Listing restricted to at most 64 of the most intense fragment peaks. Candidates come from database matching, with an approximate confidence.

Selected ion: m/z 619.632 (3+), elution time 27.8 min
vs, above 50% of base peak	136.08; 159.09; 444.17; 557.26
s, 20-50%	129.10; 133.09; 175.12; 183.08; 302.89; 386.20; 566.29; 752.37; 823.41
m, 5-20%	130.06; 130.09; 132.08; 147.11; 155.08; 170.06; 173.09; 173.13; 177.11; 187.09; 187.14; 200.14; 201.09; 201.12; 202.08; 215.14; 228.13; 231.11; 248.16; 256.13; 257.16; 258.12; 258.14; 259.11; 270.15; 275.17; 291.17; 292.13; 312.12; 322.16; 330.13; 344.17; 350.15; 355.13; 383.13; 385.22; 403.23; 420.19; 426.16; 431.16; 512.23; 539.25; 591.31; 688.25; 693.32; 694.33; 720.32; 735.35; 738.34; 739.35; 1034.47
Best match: (+42.01)-ASENIYSNLAWYQQK
Estimated confidence: 90%
Modified residues: acetylation on the N-terminus
Bond coverage: 11 of 14
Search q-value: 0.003
Precursor neutral mass: 1855.874 Da
Marked peaks: 129.10 y1-H2O; 130.09 y1-NH3; 136.08 immonium Y; 147.11 y1; 159.09 immonium W; 173.09 a2; 183.08 b2-H2O; 200.14 internal NI-CO; 201.09 b2; 202.08 internal SN; 228.13 internal NI; 257.16 y2-H2O; 258.12 internal AW; 258.14 y2-NH3; 275.17 y2; 292.13 internal YQ; 312.12 b3-H2O; 322.16 internal WY-CO; 330.13 b3; 350.15 internal WY; 385.22 y3-H2O; 386.20 y3-NH3; 403.23 y3; 420.19 internal YQQ; 426.16 b4-H2O; 444.17 b4; 539.25 b5-H2O; 557.26 b5; 566.29 y4; 720.32 b6; 735.35 y5-NH3; 752.37 y5; 823.41 y6; 1034.47 b9

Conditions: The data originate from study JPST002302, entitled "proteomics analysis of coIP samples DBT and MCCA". Sample: Mus musculus. Heart lysates in RIPA buffer immunoprecipitated with anti-DBT, anti-MCCA or IgG on protein G beads; tryptic peptides analysed label-free by nanoLC C18 on Q Exactive HF, positive ESI, data-dependent acquisition. For digestion, trypsin was used. Fragment ions were generated by HCD.